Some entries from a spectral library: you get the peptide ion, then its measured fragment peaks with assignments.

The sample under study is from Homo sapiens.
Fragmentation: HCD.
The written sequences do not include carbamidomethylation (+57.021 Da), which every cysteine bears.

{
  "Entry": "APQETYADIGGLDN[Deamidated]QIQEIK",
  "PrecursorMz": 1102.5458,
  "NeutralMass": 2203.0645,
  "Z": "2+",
  "ions": [[226.118, 10, "internal PQ"], [260.198, 8, "y2"], [286.140, 17, "internal DIG"], [342.128, 8], [355.162, 31, "internal PQE"], [399.223, 19], [426.198, 25, "b4"], [438.199, 20], [473.189, 9], [500.265, 8, "y4-NH3"], [517.301, 25, "y4"], [527.247, 9, "b5"], [572.219, 27], [643.259, 23], [672.297, 18, "b6-H2O"], [690.309, 10, "b6"], [758.443, 20, "y6"], [855.401, 9], [873.462, 16, "y7"], [876.377, 29, "b8"], [877.369, 17], [901.397, 18], [919.399, 22], [988.491, 22, "y8"], [989.467, 20, "b9"], [1067.022, 8, "y19²⁺"], [1094.528, 10], [1155.583, 24], [1158.595, 23, "y10"], [1202.578, 9], [1214.633, 25], [1215.619, 100, "y11"], [1273.622, 15], [1328.713, 42, "y12"], [1442.744, 16], [1443.743, 37, "y13"], [1514.770, 39, "y14"], [1677.843, 24, "y15"], [1778.867, 10, "y16"], [1779.893, 18]]
}
Posterior probability: 85%

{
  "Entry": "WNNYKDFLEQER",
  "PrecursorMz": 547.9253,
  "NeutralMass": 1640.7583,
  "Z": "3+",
  "ions": [[120.081, 31, "immonium F"], [129.102, 25], [130.065, 21], [132.081, 22], [136.076, 17, "immonium Y"], [159.091, 82, "immonium W"], [170.060, 75], [175.119, 26, "y1"], [187.086, 16], [212.066, 7], [214.097, 15], [229.093, 16, "internal NN"], [234.123, 19], [250.118, 11], [262.118, 7], [284.102, 23, "b2-NH3"], [301.129, 7, "b2"], [304.160, 11, "y2"], [392.155, 9, "internal NNY"], [415.194, 8, "y3-NH3"], [432.219, 44, "y3"], [532.772, 15, "y8²⁺"], [543.251, 18, "y4-H2O"], [561.262, 100, "y4"], [614.303, 12, "y9²⁺"], [671.322, 11, "y10²⁺"], [674.346, 50, "y5"], [718.372, 13], [719.373, 23], [719.831, 15, "y11-NH3²⁺"], [720.353, 10], [728.346, 28, "y11²⁺"], [787.302, 8], [804.325, 16, "b6-NH3"], [821.414, 42, "y6"], [831.457, 8], [832.458, 21], [936.440, 75, "y7"], [951.402, 11, "b7-NH3"], [1064.533, 26, "y8"]]
}
Posterior probability: 99%

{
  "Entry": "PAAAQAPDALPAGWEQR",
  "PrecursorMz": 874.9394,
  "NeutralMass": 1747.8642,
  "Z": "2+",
  "ions": [[124.329, 4], [168.195, 5], [169.098, 17, "b2"], [175.120, 6, "y1"], [240.135, 29, "b3"], [303.181, 9, "y2"], [311.172, 30, "b4"], [342.177, 7, "internal AAAQ"], [364.573, 8], [422.204, 12, "b5-NH3"], [424.551, 9], [439.231, 32, "b5"], [510.271, 28, "b6"], [581.313, 9], [639.929, 8], [675.325, 8, "y5"], [716.034, 8], [843.422, 54, "y7"], [1027.539, 12, "y9"], [1239.621, 100, "y11"], [1310.645, 15, "y12"], [1311.657, 29], [1675.383, 9]]
}
Posterior probability: 99%

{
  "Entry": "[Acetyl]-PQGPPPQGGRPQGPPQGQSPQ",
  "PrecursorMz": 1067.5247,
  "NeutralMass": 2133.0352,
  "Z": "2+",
  "ions": [[112.076, 65, "a1"], [139.086, 13], [147.076, 11, "y1"], [157.098, 9], [222.125, 10], [244.129, 100, "y2"], [250.119, 15, "b2-H2O"], [268.129, 9, "b2"], [307.139, 17, "b3-H2O"], [325.151, 23, "b3"], [331.162, 28, "y3"], [422.204, 8, "b4"], [537.239, 8], [783.902, 13], [817.864, 9], [838.407, 17, "y8"], [856.929, 22, "y17²⁺"], [895.431, 9, "y9"], [896.944, 9, "y18-NH3²⁺"], [905.455, 57, "y18²⁺"], [933.960, 11, "y19²⁺"], [1014.512, 20, "b10"], [1050.492, 8], [1058.996, 8], [1120.540, 9, "y11"], [1239.594, 11], [1296.635, 14, "b13"], [1333.662, 8, "y13"], [1390.680, 22, "y14"], [1599.756, 9], [1615.792, 20, "y16"], [1618.802, 15, "b16"], [1712.844, 40, "y17"], [1803.872, 11, "b18"], [1804.910, 15], [1862.929, 12, "a19"], [1866.942, 22], [1872.902, 10, "b19-H2O"], [1890.920, 20, "b19"], [1995.943, 8]]
}
Posterior probability: 99%

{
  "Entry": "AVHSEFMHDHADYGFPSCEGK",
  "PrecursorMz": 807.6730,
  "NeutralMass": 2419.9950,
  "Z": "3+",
  "ions": [[110.071, 86, "immonium H"], [120.081, 12, "immonium F"], [129.102, 25, "y1-H2O"], [130.086, 11, "y1-NH3"], [143.118, 29, "a2"], [147.113, 17, "y1"], [204.134, 48, "y2"], [225.098, 20, "internal HS"], [253.093, 18, "internal HD"], [290.161, 28, "b3-H2O"], [308.172, 49, "b3"], [315.166, 15, "y3-H2O"], [327.113, 12, "internal PSC-H2O"], [333.177, 15, "y3"], [345.122, 12, "internal PSC"], [474.166, 20, "internal PSCE"], [493.207, 24, "y4"], [511.202, 11], [560.825, 11], [580.239, 11, "y5"], [604.229, 13], [632.249, 12], [659.282, 12, "y6-H2O"], [677.293, 100, "y6"], [689.287, 21, "b12²⁺"], [714.275, 14], [747.276, 15], [751.304, 19], [799.330, 13, "b14²⁺"], [799.832, 18, "b14²⁺ isotope"], [824.360, 10, "y7"], [881.380, 18, "y8"], [884.336, 16], [1044.444, 23, "y9"], [1054.447, 12, "b9"], [1057.420, 12, "y18²⁺"], [1070.401, 11], [1159.473, 15, "y10"], [1230.507, 16, "y11"], [1437.553, 13]]
}
Posterior probability: 99%